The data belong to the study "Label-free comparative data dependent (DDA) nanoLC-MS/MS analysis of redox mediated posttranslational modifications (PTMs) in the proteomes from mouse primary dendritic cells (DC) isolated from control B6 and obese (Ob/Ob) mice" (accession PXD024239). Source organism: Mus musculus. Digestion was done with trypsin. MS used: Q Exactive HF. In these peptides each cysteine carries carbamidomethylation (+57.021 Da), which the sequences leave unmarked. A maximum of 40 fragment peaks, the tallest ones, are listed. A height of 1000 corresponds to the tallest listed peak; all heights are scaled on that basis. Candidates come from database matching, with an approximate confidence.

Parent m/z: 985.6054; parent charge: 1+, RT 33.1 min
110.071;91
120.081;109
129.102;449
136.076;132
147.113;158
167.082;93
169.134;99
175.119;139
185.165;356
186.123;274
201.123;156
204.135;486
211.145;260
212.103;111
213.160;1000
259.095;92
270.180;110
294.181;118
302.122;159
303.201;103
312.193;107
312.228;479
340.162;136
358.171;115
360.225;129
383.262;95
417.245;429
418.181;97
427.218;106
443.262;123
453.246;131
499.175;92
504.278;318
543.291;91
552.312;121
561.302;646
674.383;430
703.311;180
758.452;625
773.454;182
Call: LVVLGSGGVGK, probability 50% or LVVIGSGGVGK, probability 50%
I/L variants: identical fragment masses.
Observed mass: 984.598 Da
Annotated peaks under the best match:
mz,ion
129.102,y(1)-18
147.113,y(1)
185.165,a(2)
186.123,y(2)-18
204.135,y(2)
213.160,b(2)
270.180,int. VLG
303.201,y(3)
312.228,b(3)
360.225,y(4)
417.245,y(5)
504.278,y(6)
543.291,y(7)-18
561.302,y(7)
674.383,y(8)
773.454,y(9)